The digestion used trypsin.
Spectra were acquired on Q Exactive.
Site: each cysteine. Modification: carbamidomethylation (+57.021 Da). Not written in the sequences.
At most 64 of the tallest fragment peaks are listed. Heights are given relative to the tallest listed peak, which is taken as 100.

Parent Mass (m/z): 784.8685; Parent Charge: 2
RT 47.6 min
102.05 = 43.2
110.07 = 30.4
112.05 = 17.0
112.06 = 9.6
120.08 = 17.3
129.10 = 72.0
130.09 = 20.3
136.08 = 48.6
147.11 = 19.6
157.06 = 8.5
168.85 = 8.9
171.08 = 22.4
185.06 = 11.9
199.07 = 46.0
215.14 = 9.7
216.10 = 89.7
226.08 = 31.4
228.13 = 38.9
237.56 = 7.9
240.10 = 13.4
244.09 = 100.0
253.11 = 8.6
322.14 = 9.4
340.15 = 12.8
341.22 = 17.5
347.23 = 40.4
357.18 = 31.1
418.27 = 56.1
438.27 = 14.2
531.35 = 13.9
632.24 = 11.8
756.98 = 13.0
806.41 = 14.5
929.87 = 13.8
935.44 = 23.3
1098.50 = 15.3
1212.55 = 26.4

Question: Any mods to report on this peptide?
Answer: Modifications to report: none.

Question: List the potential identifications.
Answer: NELNYEDCIASLK
Reliability: almost certain
Other candidates: none close

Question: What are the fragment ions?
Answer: 102.05 E immonium | 129.10 y1-H2O | 130.09 y1-NH3 | 136.08 Y immonium | 147.11 y1 | 216.10 a2 | 226.08 b2-H2O | 228.13 internal-LN | 244.09 b2 | 340.15 b3-NH3 | 347.23 y3 | 357.18 b3 | 418.27 y4 | 531.35 y5 | 806.41 y7 | 935.44 y8 | 1098.50 y9 | 1212.55 y10

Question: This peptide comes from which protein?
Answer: ATPase AAA (TPE_0029, S5ZJ35, Treponema pedis), residues 254 to 266.

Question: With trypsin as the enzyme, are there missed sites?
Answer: None present.

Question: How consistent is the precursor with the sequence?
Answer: The calculated m/z equals 784.8667; accordingly, the error equals +2.3 ppm.